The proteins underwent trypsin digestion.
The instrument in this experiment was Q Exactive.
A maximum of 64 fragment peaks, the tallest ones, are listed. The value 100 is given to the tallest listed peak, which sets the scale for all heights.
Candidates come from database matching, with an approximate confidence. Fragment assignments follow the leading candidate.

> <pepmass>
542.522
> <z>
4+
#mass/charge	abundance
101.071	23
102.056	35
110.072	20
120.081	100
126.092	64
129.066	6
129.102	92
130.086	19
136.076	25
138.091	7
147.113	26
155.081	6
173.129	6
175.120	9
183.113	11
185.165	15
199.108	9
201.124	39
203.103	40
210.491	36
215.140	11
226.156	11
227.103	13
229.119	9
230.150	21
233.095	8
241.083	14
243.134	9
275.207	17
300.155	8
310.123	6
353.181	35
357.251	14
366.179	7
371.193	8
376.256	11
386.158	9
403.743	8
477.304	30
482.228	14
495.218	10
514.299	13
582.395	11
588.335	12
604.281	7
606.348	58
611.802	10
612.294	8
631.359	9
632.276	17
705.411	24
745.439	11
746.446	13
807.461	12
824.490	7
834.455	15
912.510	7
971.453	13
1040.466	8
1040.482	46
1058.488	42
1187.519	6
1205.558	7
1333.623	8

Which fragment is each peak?
y1 +K = 147.113, y2 +K = 275.207, y3 +T = 376.256, y3³⁺ = 126.092, y4 +T = 477.304, y5 +E = 606.348, y6 +V = 705.411, y7 +E = 834.455, b2 +DL = 229.119, b3 +H = 366.179, b4 +E = 495.218, b5 +H = 632.276, b8 +PEL = 971.453, b9 +S = 1058.488, b10 +F = 1205.558, b11 +Q = 1333.623, y1-H2O = 129.102, y1-NH3 = 130.086, y4-H2O²⁺ = 230.150, y5-H2O = 588.335, b9-H2O = 1040.482, a2 = 201.124, a5 = 604.281, PE-CO internal = 199.108, TT internal = 203.103, EL-CO internal = 215.140, PE internal = 227.103, EL internal = 243.134, immonium Q = 101.071, immonium E = 102.056, immonium H = 110.072, immonium F = 120.081

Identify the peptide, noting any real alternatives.
DLHEHPELSFQEVETTKK (prob. 0.99)